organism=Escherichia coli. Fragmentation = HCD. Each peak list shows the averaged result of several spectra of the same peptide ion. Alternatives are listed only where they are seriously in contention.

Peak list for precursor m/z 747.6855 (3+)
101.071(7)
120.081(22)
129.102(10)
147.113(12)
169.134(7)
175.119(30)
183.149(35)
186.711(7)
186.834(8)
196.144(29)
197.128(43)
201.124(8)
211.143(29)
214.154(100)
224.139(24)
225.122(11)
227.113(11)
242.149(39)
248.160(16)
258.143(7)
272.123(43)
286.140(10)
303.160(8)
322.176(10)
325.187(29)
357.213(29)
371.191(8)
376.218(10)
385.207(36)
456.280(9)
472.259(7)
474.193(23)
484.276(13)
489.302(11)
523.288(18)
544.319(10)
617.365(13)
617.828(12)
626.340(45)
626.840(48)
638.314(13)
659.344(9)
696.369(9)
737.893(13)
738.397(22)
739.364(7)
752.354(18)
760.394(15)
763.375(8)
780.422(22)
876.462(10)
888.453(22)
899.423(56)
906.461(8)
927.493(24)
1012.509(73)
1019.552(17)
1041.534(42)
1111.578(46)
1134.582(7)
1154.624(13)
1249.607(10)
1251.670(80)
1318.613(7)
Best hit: SGLNAENYEN(+0.98)FIQTDAAINR
Probability: 35%
Runners-up: SGLN(+0.98)AENYENFIQTDAAINR 25%; SGLNAEN(+0.98)YENFIQTDAAINR 25%
Assignments, taking the likeliest candidate: y1 (175.119), y5 (544.319), y6 (659.344), y7 (760.394), y8 (888.453), b3 (258.143), Q immonium (101.071), F immonium (120.081)